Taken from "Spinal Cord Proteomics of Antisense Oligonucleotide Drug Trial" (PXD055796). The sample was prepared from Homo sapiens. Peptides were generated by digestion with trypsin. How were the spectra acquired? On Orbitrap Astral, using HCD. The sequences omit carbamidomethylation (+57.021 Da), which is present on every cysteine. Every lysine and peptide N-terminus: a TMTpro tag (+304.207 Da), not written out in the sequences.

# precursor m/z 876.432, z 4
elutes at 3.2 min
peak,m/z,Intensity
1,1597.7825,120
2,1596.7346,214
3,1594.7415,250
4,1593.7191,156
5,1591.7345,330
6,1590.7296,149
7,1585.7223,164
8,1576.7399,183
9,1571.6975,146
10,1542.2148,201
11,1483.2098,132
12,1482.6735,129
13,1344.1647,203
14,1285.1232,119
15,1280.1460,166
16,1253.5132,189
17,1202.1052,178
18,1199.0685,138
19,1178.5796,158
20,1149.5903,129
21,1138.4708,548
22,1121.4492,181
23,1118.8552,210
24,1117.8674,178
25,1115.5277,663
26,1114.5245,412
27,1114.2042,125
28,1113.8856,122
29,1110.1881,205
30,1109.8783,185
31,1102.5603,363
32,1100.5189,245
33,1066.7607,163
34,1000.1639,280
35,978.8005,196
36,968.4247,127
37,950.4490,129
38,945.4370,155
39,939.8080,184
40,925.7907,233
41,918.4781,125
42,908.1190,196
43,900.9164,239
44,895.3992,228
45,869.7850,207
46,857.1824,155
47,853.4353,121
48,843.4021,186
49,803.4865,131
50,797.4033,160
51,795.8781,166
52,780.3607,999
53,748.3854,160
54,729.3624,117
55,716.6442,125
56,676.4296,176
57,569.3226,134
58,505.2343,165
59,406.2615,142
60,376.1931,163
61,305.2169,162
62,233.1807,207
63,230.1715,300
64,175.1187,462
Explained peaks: {"y1": 175.1187, "y3": 376.1931, "y4": 505.2343, "y6": 780.3607, "y9": 1138.4708, "y11^2+": 843.4021, "y12^2+": 900.9164, "y13^2+": 950.4490, "y16^3+": 853.4353, "y17^2+": 1344.1647, "y19^3+": 978.8005, "b1": 406.2615, "b2": 569.3226, "b5": 945.4370, "b17^3+": 1000.1639, "y9-NH3": 1121.4492}
ID: TYCSEPEKVDKDNEDFQESNR
Chance of being right: 99%
PTMs: only the fixed ones
Formula: C130[13C]21H235N33[15N]6O53S
Monoisotopic mass: 3501.7140 Da
Matched intensity: 32%
Bonds covered: 12 of 20
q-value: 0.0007
Organism: Homo sapiens
Residues whose order the peaks leave open: C3-S4, P6-K8, K11-D12, N13-D15, F16-Q17, S19-N20